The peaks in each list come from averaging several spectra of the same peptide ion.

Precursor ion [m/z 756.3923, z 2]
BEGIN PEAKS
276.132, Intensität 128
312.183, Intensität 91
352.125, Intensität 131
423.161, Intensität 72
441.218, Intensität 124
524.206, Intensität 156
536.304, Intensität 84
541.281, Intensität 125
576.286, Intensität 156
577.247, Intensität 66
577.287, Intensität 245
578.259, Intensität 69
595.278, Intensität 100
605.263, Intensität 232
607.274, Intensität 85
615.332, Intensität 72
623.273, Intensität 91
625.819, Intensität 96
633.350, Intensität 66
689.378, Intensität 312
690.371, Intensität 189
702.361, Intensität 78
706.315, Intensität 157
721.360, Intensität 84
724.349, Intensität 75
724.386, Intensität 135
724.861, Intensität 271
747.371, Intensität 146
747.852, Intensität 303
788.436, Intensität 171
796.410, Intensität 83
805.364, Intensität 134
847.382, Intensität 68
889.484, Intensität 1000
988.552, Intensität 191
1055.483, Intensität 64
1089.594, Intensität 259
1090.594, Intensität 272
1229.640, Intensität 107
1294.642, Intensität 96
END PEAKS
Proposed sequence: AFGM(ox)TVTVISSSPAK (confidence 99%)
Monoisotopic mass: 1510.7701 Da
Explained intensity: 71%
Bond coverage: 7 of 14
Order not shown by the fragments: A1-G3, S10-K15
Explained peaks:
- b3, 276.132
- internal FGM(ox), 352.125
- b4, 423.161
- b5, 524.206
- y11-H2O++, 536.304
- y6, 576.286
- a6, 595.278
- b6-H2O, 605.263
- b6, 623.273
- y7, 689.378
- y7 M+1, 690.371
- b7-H2O, 706.315
- p-CH4SO++, 724.386
- p-H2O++, 747.371
- p-NH3++, 747.852
- y8, 788.436
- b8-H2O, 805.364
- y9, 889.484
- y10, 988.552
- y11, 1089.594
- y11 M+1, 1090.594
- y13-CH4SO, 1229.640

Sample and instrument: Source organism: Zea mays. The peptide ions were fragmented by CID.